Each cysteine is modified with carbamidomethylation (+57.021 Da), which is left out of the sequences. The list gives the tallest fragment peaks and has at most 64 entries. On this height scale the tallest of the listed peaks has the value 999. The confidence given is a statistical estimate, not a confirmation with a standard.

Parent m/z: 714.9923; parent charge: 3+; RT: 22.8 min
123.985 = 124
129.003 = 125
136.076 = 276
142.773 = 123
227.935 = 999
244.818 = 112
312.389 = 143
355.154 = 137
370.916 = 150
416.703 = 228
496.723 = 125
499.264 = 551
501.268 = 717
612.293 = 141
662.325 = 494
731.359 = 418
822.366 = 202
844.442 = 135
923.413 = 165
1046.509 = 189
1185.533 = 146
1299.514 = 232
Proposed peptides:
* RSSPAYCTSSSDITEPEQK 90%
Calculated monoisotopic mass: 2141.9535 Da; Mass error: +0.7 ppm; Matched intensity: 61%; Backbone bonds with an ion: 8 of 18; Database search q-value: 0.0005; Neutral mass: 2141.955 Da; Cleavage: one end was not made by the enzyme; Stretches of unproven order: R1-A5, S11-D12, T14-E15, P16-K19
Fragment matches: 136.076 (imm. Y) | 496.723 (b9-H2O++) | 499.264 (b5) | 501.268 (y4) | 612.293 (y5-H2O) | 662.325 (b6) | 731.359 (y6) | 822.366 (b7) | 844.442 (y7) | 923.413 (b8) | 1046.509 (y9) | 1299.514 (b12)

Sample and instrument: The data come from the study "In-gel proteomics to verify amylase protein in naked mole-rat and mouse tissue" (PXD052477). Organisms in this study: Mus musculus and Heterocephalus glaber. The study asks how naked mole-rat hearts handle glycogen under anoxia and whether amylase protein is present in naked mole-rat and mouse organs. Heart, liver and brain homogenates from both species were separated by SDS-PAGE, and bands in the expected amylase size ranges were excised and analysed by proteomics to verify amylase. The sample: extract: in-gel tryptic digest. Protease: trypsin. The peptide ions were fragmented by HCD; the mass spectrometer was Orbitrap Exploris 480.